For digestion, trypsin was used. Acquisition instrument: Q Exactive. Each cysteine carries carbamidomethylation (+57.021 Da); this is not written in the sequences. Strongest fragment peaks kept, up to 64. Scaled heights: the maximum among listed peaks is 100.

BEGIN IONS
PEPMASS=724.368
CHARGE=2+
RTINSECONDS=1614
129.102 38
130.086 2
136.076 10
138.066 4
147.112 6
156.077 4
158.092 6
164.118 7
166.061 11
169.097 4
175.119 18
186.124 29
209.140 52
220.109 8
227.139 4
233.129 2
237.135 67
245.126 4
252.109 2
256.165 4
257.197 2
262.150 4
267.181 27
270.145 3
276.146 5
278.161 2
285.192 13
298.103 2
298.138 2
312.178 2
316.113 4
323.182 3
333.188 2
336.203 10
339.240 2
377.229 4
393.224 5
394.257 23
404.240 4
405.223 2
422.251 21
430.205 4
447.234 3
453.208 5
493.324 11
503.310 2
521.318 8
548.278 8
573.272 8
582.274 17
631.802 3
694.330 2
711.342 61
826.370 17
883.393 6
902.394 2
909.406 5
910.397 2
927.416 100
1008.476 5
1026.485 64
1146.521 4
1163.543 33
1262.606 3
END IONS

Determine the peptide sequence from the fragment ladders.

The precursor's neutral mass is 1446.721 Da, given m/z 724.368 and charge 2+.

y-ion series, C-terminus onward, starting at 19.018 (water plus a proton):
y1 175.119: +156.101 = R
y2 262.150: +87.031 = S
y3 333.188: +71.038 = A
y4 447.234: +114.046 = N
y5 548.278: +101.044 = T
y6 711.342: +163.064 = Y
y7 826.370: +115.028 = D
y8 927.416: +101.046 = T
y9 1026.485: +99.069 = V
y10 1163.543: +137.058 = H
y11 1262.606: +99.063 = V
MH+ minus the last y ion: 185.12 = maybe G + K; order not shown

b series (read from the N-terminus; start 1.007, a proton):
b2 186.124: +185.117 = maybe G + K; order not shown
b3 285.192: +99.068 = V
b4 422.251: +137.059 = H
b5 521.318: +99.067 = V

Result: <185.117>VHVTDYTNASR, incomplete where a mass is shown.

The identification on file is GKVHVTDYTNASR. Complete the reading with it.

The gap of 185.117 is GK, calculated 185.116.
Peptide mass: 1446.722 Da (calculated).

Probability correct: 99%
Fragment ions: [(175.119, "y1+"), (262.150, "y2+"), (333.188, "y3+"), (447.234, "y4+"), (548.278, "y5+"), (711.342, "y6+"), (826.370, "y7+"), (927.416, "y8+"), (1026.485, "y9+"), (1163.543, "y10+"), (582.274, "y10++"), (1262.606, "y11+"), (186.124, "b2+"), (285.192, "b3+"), (422.251, "b4+"), (521.318, "b5+"), (158.092, "y1-NH3+"), (245.126, "y2-NH3+"), (430.205, "y4-NH3+"), (909.406, "y8-H2O+"), (910.397, "y8-NH3+"), (1008.476, "y9-H2O+"), (1146.521, "y10-NH3+"), (573.272, "y10-H2O++"), (169.097, "b2-NH3+"), (267.181, "b3-H2O+"), (404.240, "b4-H2O+"), (405.223, "b4-NH3+"), (503.310, "b5-H2O+"), (257.197, "a3+"), (394.257, "a4+"), (493.324, "a5+"), (209.140, "VH-CO internal"), (237.135, "VH internal"), (336.203, "VHV internal"), (453.208, "HVTD internal"), (136.076, "Y immonium")]